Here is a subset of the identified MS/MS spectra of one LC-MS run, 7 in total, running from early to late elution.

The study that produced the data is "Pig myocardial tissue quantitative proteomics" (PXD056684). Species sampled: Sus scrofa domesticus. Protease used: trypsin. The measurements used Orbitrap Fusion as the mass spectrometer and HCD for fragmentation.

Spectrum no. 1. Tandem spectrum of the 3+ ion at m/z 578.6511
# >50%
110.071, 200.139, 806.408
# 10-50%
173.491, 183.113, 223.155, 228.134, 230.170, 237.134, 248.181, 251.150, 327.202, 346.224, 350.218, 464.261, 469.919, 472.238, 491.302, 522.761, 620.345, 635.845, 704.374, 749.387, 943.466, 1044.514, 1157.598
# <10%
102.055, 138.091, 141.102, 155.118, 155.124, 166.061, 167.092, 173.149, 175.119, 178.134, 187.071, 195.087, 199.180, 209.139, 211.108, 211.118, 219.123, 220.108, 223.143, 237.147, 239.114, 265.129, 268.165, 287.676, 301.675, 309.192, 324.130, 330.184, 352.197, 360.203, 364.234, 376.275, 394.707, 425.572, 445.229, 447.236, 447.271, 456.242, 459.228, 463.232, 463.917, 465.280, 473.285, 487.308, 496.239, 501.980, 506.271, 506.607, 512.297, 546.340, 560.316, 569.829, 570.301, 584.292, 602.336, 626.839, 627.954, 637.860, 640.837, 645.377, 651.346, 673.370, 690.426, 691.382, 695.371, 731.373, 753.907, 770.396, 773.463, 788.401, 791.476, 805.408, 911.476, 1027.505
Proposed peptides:
#1 NLVHIITHGEEK(tmt)D 0.99
Fragment matches: 491.302: y2 +K(tmt)D; 620.345: y3 +E; 749.387: y4 +E; 806.408: y5 +G; 943.466: y6 +H; 472.238: y6^2+; 1044.514: y7 +T; 522.761: y7^2+; 1157.598: y8 +I; 635.845: y9^2+ +I; 704.374: y10^2+ +H; 469.919: y10^3+; 753.907: y11^2+ +V; 228.134: b2 +NL; 327.202: b3 +V; 464.261: b4 +H; 690.426: b6 +II; 791.476: b7 +T; 237.147: y2-18^2+; 602.336: y3-18; 731.373: y4-18; 788.401: y5-18; 394.707: y5-18^2+; 463.232: y6-18^2+; 570.301: y8-18^2+; 626.839: y9-18^2+; 695.371: y10-18^2+; 211.108: b2-17; 309.192: b3-18; 447.236: b4-17; 560.316: b5-17; 773.463: b7-18; 200.139: a2; 167.092: internal-HG-28; 187.071: internal-GE; 195.087: internal-HG; 209.139: internal-VH-28; 211.118: internal-TH-28; 223.155: internal-HI-28; 237.134: internal-VH; 239.114: internal-TH; 251.150: internal-HI; 324.130: internal-HGE; 350.218: internal-LVH; 352.197: internal-ITH; 364.234: internal-HII; 465.280: internal-HIIT; 487.308: internal-EK(tmt); 673.370: internal-GEEK(tmt); 102.055: Imm-E; 110.071: Imm-H; 230.170: tag ion

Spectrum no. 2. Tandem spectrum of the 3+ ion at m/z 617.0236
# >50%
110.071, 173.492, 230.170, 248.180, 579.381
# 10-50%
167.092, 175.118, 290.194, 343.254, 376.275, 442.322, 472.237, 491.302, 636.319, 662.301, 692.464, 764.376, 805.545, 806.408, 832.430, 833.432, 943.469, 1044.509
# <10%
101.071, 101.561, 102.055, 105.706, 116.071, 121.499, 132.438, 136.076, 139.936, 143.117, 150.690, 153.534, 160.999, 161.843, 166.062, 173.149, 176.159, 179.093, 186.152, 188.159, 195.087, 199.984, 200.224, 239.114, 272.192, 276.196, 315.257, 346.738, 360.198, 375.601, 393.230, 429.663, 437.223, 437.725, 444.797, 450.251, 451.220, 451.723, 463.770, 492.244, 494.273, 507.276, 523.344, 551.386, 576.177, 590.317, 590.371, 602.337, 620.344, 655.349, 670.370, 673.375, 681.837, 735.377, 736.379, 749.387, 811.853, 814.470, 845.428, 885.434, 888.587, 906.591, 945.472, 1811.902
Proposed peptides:
#1 (tmt)-LVHIITHGEEK(tmt)D 0.99
Fragment matches: 491.302: y2 +K(tmt)D; 620.344: y3 +E; 749.387: y4 +E; 806.408: y5 +G; 943.469: y6 +H; 472.237: y6^2+; 1044.509: y7 +T; 343.254: b1 +(tmt)-L; 442.322: b2 +V; 579.381: b3 +H; 290.194: b3^2+; 692.464: b4 +I; 346.738: b4^2+; 805.545: b5 +I; 906.591: b6 +T; 602.337: y3-18; 888.587: b6-18; 444.797: b6-18^2+; 315.257: a1; 551.386: a3; 167.092: internal-HG-28; 195.087: internal-HG; 239.114: internal-TH; 673.375: internal-GEEK(tmt); 102.055: Imm-E; 110.071: Imm-H; 230.170: tag ion

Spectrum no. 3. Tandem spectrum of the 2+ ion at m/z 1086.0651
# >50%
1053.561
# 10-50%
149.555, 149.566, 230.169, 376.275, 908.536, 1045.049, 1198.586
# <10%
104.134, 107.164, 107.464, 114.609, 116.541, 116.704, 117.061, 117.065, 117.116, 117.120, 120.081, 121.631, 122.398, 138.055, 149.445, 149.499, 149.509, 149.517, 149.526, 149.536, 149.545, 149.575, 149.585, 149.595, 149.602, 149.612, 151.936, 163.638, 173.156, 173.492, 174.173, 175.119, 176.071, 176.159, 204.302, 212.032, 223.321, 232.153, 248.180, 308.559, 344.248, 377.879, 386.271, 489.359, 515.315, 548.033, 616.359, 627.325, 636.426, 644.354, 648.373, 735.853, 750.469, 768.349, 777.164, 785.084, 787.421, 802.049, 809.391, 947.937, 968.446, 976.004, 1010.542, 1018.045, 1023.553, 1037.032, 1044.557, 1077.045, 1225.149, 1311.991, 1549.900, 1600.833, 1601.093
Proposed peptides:
#1 (tmt)-REEM(ox)NLEDSANFIK(tmt) selected as M+1 0.98
Fragment matches: 376.275: y1 +K(tmt); 489.359: y2 +I; 636.426: y3 +F; 750.469: y4 +N; 908.536: y6 +SA; 386.271: b1 +(tmt)-R; 515.315: b2 +E; 644.354: b3 +E; 627.325: b3-17; 1198.586: b8-64; 616.359: a3; 1053.561: p-64^2+; 1077.045: p-17^2+; 120.081: Imm-F; 230.169: tag ion

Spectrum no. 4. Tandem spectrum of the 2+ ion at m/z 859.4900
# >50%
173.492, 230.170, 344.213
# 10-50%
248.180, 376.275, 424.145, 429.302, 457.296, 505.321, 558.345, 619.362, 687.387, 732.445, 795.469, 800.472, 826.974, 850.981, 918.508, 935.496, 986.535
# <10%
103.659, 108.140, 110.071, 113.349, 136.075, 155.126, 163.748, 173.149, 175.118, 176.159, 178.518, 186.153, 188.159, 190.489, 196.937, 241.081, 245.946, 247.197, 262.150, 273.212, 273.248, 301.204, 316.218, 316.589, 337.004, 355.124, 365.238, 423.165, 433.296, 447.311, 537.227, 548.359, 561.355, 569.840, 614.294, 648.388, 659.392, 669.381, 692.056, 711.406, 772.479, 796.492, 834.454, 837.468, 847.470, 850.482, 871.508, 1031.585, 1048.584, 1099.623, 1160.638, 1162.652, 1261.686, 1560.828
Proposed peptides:
#1 (tmt)-NITEIADLNQ(deam)K(tmt) 0.98
Fragment matches: 376.275: y1 +K(tmt); 505.321: y2 +Q(deam); 619.362: y3 +N; 732.445: y4 +L; 847.470: y5 +D; 918.508: y6 +A; 1031.585: y7 +I; 1160.638: y8 +E; 1261.686: y9 +T; 344.213: b1 +(tmt)-N; 457.296: b2 +I; 558.345: b3 +T; 687.387: b4 +E; 800.472: b5 +I; 871.508: b6 +A; 986.535: b7 +D; 1099.623: b8 +L; 669.381: b4-18; 316.218: a1; 429.302: a2; 659.392: a4; 772.479: a5; 850.482: p-18^2+; 850.981: p-17^2+; 230.170: tag ion

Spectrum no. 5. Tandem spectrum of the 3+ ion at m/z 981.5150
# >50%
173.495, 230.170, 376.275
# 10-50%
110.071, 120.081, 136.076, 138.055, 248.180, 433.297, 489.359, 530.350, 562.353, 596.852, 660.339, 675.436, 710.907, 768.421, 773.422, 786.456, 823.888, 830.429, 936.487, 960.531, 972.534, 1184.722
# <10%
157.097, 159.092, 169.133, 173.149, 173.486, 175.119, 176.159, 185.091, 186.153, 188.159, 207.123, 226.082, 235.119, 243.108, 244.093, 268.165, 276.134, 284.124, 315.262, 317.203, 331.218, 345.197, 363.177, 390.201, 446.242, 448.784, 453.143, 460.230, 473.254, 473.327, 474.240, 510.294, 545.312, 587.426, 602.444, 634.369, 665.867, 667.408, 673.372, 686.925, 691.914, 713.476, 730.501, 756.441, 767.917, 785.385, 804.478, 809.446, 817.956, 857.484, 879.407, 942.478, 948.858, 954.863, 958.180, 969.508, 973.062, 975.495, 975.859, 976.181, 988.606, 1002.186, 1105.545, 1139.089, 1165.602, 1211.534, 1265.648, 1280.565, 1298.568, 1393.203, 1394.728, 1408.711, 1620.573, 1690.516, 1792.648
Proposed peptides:
#1 (tmt)-TVDDIYC(cam)DSPPHQPVAIELWK(tmt) selected as M+1 0.99
Fragment matches: 376.275: y1 +K(tmt); 562.353: y2 +W; 675.436: y3 +L; 804.478: y4 +E; 988.606: y6 +AI; 1184.722: y8 +PV; 331.218: b1 +(tmt)-T; 545.312: b3 +VD; 660.339: b4 +D; 773.422: b5 +I; 936.487: b6 +Y; 1211.534: b8 +C(cam)D; 1298.568: b9 +S; 879.407: b13^2+; 857.484: y13-17^2+; 1280.565: b9-18; 975.495: p-17^3+; 268.165: internal-PVA; 363.177: internal-PHQ; 460.230: internal-PPHQ; 510.294: internal-PVAIE; 110.071: Imm-H; 136.076: Imm-Y; 159.092: Imm-W; 230.170: tag ion

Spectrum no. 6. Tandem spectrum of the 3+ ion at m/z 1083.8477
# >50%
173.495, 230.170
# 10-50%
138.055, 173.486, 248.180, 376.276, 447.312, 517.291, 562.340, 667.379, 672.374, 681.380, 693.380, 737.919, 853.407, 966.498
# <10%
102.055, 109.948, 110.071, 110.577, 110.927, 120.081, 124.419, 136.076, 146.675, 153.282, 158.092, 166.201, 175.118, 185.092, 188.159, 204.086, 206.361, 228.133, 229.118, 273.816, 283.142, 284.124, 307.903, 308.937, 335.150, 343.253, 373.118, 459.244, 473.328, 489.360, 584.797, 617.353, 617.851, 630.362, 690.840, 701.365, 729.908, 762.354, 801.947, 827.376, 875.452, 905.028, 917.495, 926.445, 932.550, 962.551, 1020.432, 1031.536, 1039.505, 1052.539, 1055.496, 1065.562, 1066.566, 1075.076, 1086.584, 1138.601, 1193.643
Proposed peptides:
#1 (tmt)-YDATM(ox)VEINPMVEDSDGAVLC(cam)MDAK(tmt) selected as M+1 0.85
Fragment matches: 376.276: y1 +K(tmt); 447.312: y2 +A; 562.340: y3 +D; 693.380: y4 +M; 853.407: y5 +C(cam); 966.498: y6 +L; 1065.562: y7 +V; 1193.643: y9 +GA; 827.376: b5; 926.445: b6 +V; 1055.496: b7 +E; 228.133: internal-GAV; 102.055: Imm-E; 136.076: Imm-Y; 230.170: tag ion; 1066.566: y7 isotope

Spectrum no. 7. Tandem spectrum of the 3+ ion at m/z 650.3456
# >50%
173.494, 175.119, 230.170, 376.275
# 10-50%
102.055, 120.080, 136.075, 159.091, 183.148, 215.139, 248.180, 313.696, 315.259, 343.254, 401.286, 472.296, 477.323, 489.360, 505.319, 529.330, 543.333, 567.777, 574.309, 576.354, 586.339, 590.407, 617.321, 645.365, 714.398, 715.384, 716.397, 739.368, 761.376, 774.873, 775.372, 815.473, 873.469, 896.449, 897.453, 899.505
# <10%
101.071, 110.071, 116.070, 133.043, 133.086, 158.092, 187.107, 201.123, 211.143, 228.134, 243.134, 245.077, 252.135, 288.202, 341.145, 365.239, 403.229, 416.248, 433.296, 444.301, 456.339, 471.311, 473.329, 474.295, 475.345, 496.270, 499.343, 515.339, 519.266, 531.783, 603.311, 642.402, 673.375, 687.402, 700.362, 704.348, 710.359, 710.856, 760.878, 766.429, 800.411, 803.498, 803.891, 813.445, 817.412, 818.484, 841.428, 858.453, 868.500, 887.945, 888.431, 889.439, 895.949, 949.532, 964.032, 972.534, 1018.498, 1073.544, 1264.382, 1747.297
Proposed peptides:
#1 (tmt)-LEAPVEEDVWEILR and a sodium ion in place of a proton (+21.982 Da), position not fixed by the fragments 0.90
Fragment matches: 175.119: y1 +R; 288.202: y2 +L; 401.286: y3 +I; 815.473: y6 +VWE; 739.368: y12^2+; 803.891: y13^2+ +E; 343.254: b1 +(tmt)-L; 472.296: b2 +E; 543.333: b3 +A; 868.500: b6 +PVE; 158.092: y1-17; 315.259: a1; 444.301: a2; 515.339: a3; 102.055: Imm-E; 159.091: Imm-W; 230.170: tag ion